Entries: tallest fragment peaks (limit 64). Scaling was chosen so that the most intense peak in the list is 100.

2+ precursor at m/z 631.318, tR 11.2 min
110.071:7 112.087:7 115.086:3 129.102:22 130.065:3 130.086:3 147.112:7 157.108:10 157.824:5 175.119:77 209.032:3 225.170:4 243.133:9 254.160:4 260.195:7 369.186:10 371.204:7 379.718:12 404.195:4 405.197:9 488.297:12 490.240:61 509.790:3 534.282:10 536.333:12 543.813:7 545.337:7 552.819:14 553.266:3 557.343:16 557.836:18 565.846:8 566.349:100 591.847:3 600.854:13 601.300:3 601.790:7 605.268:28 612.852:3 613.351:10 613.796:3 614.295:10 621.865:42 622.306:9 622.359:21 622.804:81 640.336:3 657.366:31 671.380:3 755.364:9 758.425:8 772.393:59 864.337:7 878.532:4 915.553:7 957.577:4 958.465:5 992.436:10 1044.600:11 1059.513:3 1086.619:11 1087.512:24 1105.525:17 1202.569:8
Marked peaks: 175.119 [y1] | 490.240 [y3] | 605.268 [y4] | 992.436 [y8] | 1105.525 [y9] | 553.266 [y9^2] | 657.366 [b6] | 772.393 [b7] | 958.465 [b8] | 1087.512 [b9] | 157.108 [y1-H2O] | 640.336 [b6-NH3] | 755.364 [b7-NH3] | 1059.513 [a9] | 622.306 [precursor-H2O^2] | 622.804 [precursor-NH3^2] | 112.087 [R-NH3 immonium]
Potential peptides:
1) RLKGSDDWER	99%
Modified residues: none
Chemical formula: C53H84N18O18
Calculated monoisotopic mass: 1260.6211 Da
Intensity explained: 47%
Backbone bonds with an ion: 6 of 9
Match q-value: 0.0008
Organism: Homo sapiens
Neutral mass: 1260.621 Da
Residues whose order the peaks leave open: K3-D6

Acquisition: Sample source (organism): Homo sapiens. Conditions of this sample: material: right atrium biopsy; clinical group: mitral valve regurgitation; fraction: 2. Digestion was done with trypsin. Spectra were acquired by HCD fragmentation; the instrument was Q Exactive.